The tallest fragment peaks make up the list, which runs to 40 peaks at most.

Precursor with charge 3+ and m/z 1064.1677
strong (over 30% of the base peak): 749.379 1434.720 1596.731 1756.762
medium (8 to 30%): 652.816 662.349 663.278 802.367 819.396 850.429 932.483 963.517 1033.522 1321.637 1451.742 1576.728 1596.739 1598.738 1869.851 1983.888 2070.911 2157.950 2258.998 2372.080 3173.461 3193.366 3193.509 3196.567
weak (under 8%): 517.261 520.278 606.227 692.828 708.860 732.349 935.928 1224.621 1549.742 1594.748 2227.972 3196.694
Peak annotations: 1756.762 -> y14 | 1434.720 -> b14 | 749.379 -> y6 | 850.429 -> y7 | 1033.522 -> b10 | 932.483 -> b9 | 2258.998 -> y19 | 819.396 -> b8 | 1321.637 -> b13 | 963.517 -> y8 | 2372.080 -> y20 | 2157.950 -> y18 | 662.349 -> y5 | 2070.911 -> y17 | 1576.728 -> b15-H2O | 1983.888 -> y16 | 802.367 -> b8-NH3 | 1869.851 -> y15 | 1596.739 -> y13 | 1224.621 -> y10 | 1594.748 -> b15 | 520.278 -> b5 | 2227.972 -> b20 | 692.828 -> y11²⁺ | 732.349 -> y6-NH3
Best hit: SLTFANNALTSSNLC(cam)PDC(cam)NFLTSSWIEK
ID confidence: confident, 99%
Not ruled out: -
Mods: carbamidomethylation on C15 and carbamidomethylation on C18
Calculated monoisotopic mass: 3189.4747 Da
Share of listed intensity explained: 62%
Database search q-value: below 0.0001
Order taken from the database: S1-A5, N6-A8, P16-D17, N19-F20, S24-K28

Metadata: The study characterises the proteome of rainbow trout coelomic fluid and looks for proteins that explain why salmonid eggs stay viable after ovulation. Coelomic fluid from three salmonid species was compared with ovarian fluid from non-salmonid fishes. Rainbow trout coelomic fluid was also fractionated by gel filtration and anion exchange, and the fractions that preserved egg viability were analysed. The proteins had been digested by trypsin. The mass spectrometer was timsTOF Pro.